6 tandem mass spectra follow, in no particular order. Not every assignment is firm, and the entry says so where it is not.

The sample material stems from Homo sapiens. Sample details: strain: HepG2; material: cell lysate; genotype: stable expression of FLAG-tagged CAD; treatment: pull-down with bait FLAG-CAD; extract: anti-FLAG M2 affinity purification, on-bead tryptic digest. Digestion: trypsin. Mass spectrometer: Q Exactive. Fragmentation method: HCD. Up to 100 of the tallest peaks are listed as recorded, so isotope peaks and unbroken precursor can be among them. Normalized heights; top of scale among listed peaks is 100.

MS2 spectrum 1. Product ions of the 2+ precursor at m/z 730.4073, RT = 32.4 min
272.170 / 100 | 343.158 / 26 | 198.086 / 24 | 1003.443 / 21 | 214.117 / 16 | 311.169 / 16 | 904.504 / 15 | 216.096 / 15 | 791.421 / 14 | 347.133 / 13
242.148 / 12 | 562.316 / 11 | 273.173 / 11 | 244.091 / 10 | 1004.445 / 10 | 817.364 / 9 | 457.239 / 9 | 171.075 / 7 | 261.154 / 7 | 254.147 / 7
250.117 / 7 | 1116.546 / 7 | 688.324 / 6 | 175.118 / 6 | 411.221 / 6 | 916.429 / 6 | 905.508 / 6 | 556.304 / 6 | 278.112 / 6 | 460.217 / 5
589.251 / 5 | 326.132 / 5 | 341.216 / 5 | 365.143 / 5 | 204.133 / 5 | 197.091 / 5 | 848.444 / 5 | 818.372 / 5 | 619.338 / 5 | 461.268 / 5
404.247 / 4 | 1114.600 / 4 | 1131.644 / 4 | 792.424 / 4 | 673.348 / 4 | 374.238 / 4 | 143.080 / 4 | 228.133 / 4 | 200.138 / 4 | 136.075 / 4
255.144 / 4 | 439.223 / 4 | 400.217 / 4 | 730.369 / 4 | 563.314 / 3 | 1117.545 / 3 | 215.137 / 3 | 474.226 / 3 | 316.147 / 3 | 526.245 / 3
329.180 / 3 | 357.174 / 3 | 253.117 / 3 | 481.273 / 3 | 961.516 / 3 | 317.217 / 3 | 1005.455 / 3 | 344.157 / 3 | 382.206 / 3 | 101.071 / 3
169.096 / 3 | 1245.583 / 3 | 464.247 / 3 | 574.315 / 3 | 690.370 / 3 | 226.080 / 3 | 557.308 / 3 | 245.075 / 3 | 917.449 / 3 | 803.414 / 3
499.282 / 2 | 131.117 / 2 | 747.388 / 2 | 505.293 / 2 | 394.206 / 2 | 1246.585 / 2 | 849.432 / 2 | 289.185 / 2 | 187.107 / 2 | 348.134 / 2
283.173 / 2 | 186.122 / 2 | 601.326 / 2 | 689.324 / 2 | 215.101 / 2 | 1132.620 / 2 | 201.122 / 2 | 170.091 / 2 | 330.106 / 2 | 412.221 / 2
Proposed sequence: GTIQVITQGTSLKN (90%)
Molecular formula: C62H110N18O22
Precursor mass error: -2.8 ppm
Share of listed intensity explained: 10%
Species: Homo sapiens
Order taken from the database: G1-Q4, K13-N14
Marked peaks:
Q immonium: 101.07
b3-18: 254.15
y2: 261.15
y3: 374.24
b4-18: 382.21
b4: 400.22
y4: 461.27
b5: 499.28
y5: 562.32
y5 iso1: 563.31
y6-18: 601.33
y6: 619.34
y7: 747.39
y8: 848.44
y9: 961.52

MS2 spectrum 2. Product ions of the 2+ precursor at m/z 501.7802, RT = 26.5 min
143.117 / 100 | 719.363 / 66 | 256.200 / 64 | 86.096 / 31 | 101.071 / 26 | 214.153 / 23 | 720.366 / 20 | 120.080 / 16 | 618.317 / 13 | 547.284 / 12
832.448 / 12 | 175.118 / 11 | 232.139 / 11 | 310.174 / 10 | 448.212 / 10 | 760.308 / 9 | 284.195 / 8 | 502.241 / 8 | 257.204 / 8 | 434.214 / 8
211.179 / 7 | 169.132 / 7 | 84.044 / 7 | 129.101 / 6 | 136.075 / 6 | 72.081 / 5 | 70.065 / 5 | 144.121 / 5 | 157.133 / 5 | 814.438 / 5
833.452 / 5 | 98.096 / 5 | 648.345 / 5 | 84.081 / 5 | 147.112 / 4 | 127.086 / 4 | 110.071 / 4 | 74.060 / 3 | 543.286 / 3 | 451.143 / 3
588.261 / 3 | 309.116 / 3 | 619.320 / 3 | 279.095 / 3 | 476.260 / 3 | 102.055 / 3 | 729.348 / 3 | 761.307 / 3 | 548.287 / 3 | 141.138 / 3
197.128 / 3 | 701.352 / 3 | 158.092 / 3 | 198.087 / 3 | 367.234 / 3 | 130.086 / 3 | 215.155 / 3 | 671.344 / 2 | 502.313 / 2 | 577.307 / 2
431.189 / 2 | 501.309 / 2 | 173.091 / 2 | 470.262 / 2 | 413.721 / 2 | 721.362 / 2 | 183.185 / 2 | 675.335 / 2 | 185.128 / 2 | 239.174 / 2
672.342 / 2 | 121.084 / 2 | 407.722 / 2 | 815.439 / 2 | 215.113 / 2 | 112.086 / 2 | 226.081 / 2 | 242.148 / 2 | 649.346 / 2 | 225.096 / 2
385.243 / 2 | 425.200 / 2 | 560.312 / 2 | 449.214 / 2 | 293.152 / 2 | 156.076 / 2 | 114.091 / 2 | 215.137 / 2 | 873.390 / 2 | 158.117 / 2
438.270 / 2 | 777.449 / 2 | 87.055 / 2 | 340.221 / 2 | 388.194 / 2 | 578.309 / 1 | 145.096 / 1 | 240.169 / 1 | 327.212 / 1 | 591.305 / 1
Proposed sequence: (+57.02)-LLTAERDK (85%)
Molecular formula: C42H75N13O15
Precursor mass error: -4.7 ppm
Share of listed intensity explained: 59%
Species: Homo sapiens
Order taken from the database: E5-D7
Marked peaks:
T immonium: 74.06
E-18 immonium: 84.04
K-17 immonium: 84.08
L/I immonium: 86.10
E immonium: 102.06
R-17 immonium: 112.09
y1-18: 129.10
y1-17: 130.09
a1: 143.12
a1 iso1: 144.12
internal-TA-28: 145.10
y1: 147.11
internal-TA: 173.09
internal-LT-18: 197.13
internal-LT: 215.14
a2: 256.20
a2 iso1: 257.20
b2: 284.20
b3-18: 367.23
b3: 385.24
y7-18^2: 407.72
b4-18: 438.27
y4: 547.28
y4 iso1: 548.29
y5: 618.32
y5 iso1: 619.32
y6-18: 701.35
y6: 719.36
y6 iso1: 720.37
y7-18: 814.44
y7-18 iso1: 815.44
y7: 832.45
y7 iso1: 833.45

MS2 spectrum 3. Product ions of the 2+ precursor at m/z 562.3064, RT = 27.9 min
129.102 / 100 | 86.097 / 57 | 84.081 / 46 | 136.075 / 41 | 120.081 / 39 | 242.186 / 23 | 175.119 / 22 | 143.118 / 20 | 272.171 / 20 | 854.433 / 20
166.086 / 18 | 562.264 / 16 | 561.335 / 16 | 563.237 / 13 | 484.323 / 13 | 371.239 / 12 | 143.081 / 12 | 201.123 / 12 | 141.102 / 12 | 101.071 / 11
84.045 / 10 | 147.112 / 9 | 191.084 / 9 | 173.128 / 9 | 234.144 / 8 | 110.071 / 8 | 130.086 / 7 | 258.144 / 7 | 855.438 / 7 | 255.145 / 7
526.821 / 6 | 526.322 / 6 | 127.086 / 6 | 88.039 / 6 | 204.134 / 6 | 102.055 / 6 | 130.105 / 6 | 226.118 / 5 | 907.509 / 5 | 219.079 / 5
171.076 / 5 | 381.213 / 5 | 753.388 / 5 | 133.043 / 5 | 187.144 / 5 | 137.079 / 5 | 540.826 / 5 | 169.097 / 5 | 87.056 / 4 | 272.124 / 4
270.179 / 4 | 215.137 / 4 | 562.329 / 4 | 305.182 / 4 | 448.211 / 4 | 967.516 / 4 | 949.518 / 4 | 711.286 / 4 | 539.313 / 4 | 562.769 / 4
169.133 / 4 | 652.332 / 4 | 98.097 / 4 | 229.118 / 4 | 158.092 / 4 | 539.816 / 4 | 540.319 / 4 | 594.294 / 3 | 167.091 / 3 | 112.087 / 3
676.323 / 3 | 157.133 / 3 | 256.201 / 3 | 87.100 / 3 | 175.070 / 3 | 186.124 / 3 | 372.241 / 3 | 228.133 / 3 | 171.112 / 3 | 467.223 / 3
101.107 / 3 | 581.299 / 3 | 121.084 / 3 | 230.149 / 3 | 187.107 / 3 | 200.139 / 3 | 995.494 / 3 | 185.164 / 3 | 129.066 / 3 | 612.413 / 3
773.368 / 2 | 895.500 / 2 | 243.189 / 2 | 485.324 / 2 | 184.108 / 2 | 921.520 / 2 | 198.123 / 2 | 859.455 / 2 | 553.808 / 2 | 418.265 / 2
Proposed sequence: (+57.02)-VLTTAGSYVR (65%)
Marked peaks:
L/I immonium: 86.10
L/I immonium iso1: 87.10
R-17 immonium: 112.09
a1: 129.10
a1 iso1: 130.11
Y immonium: 136.08
Y immonium iso1: 137.08
y1-17: 158.09
y1: 175.12
a2: 242.19
a2 iso1: 243.19
b2: 270.18
y5: 581.30
y6: 652.33
y7: 753.39
y8: 854.43
y8 iso1: 855.44
y9-18: 949.52
y9: 967.52

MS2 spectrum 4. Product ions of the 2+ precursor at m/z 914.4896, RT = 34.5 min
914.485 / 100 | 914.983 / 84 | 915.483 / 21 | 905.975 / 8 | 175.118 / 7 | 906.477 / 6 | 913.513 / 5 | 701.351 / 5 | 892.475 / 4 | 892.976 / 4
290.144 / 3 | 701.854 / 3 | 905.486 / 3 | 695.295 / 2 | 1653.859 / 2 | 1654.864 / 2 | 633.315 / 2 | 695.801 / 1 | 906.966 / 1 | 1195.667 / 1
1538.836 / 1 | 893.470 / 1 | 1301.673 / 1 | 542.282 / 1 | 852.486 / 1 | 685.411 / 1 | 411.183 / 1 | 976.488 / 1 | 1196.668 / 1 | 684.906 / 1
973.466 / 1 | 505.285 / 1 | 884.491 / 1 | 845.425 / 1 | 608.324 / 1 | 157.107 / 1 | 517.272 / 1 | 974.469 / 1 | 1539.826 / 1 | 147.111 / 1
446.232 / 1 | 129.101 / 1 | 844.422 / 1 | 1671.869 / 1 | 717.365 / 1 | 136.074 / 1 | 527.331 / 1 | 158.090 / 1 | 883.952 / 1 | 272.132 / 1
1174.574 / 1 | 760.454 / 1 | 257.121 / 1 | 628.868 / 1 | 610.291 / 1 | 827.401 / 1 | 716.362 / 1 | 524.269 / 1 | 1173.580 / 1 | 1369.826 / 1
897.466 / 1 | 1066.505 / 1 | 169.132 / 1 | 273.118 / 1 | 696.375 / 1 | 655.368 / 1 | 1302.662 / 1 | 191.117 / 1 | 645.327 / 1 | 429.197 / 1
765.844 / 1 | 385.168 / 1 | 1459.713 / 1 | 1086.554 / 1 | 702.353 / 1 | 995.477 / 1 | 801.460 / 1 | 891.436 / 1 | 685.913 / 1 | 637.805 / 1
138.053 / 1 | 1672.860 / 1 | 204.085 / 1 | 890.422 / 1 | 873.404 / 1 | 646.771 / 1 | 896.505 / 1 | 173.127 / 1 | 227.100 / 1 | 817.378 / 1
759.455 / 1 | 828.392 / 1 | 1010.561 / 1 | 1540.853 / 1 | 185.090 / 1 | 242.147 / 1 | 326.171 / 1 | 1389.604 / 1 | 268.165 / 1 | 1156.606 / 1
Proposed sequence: RVLGTPVETIELTEDR (99%)
Molecular formula: C78H134N22O28
Precursor mass error: -5.0 ppm
Share of listed intensity explained: 80%
Species: Homo sapiens
Order taken from the database: V2-L3, G4-T5, P6-E8, T9-E11, L12-E14
Marked peaks:
y1-18: 157.11
y1-17: 158.09
y1: 175.12
y2-18: 272.13
y2-17: 273.12
y2: 290.14
internal-PVE: 326.17
b5: 527.33
y5: 633.32
b8: 852.49
parent-18^2: 905.49
parent-17^2: 905.98
parent-17^2 iso1: 906.48
parent^2: 914.49
parent^2 iso1: 914.98
parent^2 iso2: 915.48
y8: 976.49
b11: 1195.67
b11 iso1: 1196.67
y13: 1459.71
b14: 1538.84
b15: 1653.86
b15 iso1: 1654.86
y15: 1671.87
y15 iso1: 1672.86

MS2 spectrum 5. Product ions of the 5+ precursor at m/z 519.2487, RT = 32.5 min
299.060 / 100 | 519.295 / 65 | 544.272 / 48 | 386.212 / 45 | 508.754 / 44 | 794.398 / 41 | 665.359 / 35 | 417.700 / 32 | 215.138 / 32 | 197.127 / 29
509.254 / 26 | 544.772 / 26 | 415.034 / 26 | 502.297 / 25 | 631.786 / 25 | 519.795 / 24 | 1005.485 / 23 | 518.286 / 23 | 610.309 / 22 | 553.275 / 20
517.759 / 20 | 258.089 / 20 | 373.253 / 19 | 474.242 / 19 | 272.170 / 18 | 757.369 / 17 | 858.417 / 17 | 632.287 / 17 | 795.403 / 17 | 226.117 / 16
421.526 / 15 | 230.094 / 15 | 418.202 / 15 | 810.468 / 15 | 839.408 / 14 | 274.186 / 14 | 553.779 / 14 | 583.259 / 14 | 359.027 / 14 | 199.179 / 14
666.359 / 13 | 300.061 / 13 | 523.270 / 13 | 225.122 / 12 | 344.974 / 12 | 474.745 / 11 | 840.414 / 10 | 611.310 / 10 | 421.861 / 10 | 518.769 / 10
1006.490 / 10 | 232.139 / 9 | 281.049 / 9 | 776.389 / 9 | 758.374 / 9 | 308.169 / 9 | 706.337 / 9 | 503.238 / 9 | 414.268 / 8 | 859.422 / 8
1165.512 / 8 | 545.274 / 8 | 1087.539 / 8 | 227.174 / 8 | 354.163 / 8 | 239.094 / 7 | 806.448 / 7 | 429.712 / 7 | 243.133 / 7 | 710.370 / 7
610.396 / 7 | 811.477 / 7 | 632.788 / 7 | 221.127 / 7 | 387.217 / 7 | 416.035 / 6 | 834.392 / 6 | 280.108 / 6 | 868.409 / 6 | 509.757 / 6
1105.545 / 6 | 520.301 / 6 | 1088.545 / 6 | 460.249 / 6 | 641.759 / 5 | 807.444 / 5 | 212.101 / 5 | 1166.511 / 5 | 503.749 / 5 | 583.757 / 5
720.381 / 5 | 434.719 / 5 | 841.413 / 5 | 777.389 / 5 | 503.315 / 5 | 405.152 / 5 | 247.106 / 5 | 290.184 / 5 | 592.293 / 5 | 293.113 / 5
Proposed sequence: (+57.02)-LHNFHQLSAPQPC(+57.02)FTFSHPNR (55%) or LH(+57.02)NFHQLSAPQPC(+57.02)FTFSHPNR (20%)
Positional isomers that this scan does not fully resolve.
Marked peaks (top candidate):
b2: 308.17
y3: 386.21
y3 iso1: 387.22
b6^2: 417.70
b6^2 iso1: 418.20
y10^3: 421.53
y10^3 iso1: 421.86
y7^2: 429.71
b7^2: 474.24
b7^2 iso1: 474.75
y8^2: 503.24
b8-18^2: 508.75
b8-18^2 iso1: 509.25
b8-18^2 iso2: 509.76
y4: 523.27
b9-18^2: 544.27
b9-18^2 iso1: 544.77
b9-18^2 iso2: 545.27
b9^2: 553.28
b9^2 iso1: 553.78
y9^2: 583.26
y9^2 iso1: 583.76
y5-18: 592.29
y5: 610.31
y5 iso1: 611.31
y10^2: 631.79
y10^2 iso1: 632.29
y10^2 iso2: 632.79
b5: 706.34
y6: 757.37
y6 iso1: 758.37
b6: 834.39
y7: 858.42
y7 iso1: 859.42
y8: 1005.49
y8 iso1: 1006.49
b9-18: 1087.54
b9-18 iso1: 1088.55
b9: 1105.55
y9: 1165.51
y9 iso1: 1166.51

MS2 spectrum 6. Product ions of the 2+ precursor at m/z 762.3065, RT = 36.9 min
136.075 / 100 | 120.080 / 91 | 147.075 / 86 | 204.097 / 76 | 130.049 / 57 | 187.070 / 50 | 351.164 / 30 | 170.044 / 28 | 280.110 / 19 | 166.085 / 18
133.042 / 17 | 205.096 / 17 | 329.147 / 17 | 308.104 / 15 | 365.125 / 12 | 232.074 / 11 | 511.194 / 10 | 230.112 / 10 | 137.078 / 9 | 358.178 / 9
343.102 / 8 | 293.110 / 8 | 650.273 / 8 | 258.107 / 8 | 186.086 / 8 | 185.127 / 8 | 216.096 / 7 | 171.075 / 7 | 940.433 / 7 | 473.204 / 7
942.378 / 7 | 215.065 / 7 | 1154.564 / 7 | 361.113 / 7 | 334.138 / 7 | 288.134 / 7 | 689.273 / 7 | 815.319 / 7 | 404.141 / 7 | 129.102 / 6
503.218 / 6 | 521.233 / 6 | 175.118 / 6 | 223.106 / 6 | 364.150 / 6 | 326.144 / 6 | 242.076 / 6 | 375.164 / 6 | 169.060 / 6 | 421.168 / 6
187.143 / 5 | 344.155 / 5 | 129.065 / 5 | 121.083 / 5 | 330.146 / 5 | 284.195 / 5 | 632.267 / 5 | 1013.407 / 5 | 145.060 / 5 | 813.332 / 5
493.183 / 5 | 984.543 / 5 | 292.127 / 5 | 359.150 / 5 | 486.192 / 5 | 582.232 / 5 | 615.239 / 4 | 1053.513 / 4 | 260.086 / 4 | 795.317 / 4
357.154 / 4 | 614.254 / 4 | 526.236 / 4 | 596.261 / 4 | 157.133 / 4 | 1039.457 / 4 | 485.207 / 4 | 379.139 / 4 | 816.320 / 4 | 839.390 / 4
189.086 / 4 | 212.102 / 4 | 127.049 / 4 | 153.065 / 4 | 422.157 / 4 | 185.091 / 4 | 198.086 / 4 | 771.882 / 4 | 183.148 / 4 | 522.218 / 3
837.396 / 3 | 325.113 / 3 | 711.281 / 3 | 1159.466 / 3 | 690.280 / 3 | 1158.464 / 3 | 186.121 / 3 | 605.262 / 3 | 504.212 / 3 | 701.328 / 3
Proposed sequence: FGSTQEYEAC(+57.02)FGQ (99%)
Molecular formula: C66H90N16O24S
Precursor mass error: -3.3 ppm
Share of listed intensity explained: 71%
Species: Homo sapiens
Order taken from the database: F1-G2, T4-Q5
Marked peaks:
F immonium: 120.08
F immonium iso1: 121.08
internal-GS-18: 127.05
y1-18: 129.07
y1-17: 130.05
C(cam) immonium: 133.04
Y immonium: 136.08
Y immonium iso1: 137.08
internal-GS: 145.06
y1: 147.08
internal-ST-18: 171.08
y2-18: 186.09
y2-17: 187.07
internal-ST: 189.09
y2: 204.10
b2: 205.10
internal-TQ-18: 212.10
internal-TQ: 230.11
internal-AC(+57.02): 232.07
internal-QE: 258.11
internal-C(+57.02)F-28: 280.11
b3: 292.13
internal-EY: 293.11
internal-C(+57.02)F: 308.10
y3-17: 334.14
internal-EAC(+57.02)-18: 343.10
y3: 351.16
internal-EAC(+57.02): 361.11
internal-YEA: 364.15
internal-C(+57.02)FG: 365.13
b4-18: 375.16
internal-AC(+57.02)F: 379.14
internal-QEY: 421.17
y4-18: 493.18
b5-18: 503.22
b5-17: 504.21
y4: 511.19
b5: 521.23
internal-TQEY: 522.22
y5: 582.23
b6-18: 632.27
b6: 650.27
y6: 711.28
b7-18: 795.32
b7: 813.33
b8: 942.38
b9: 1013.41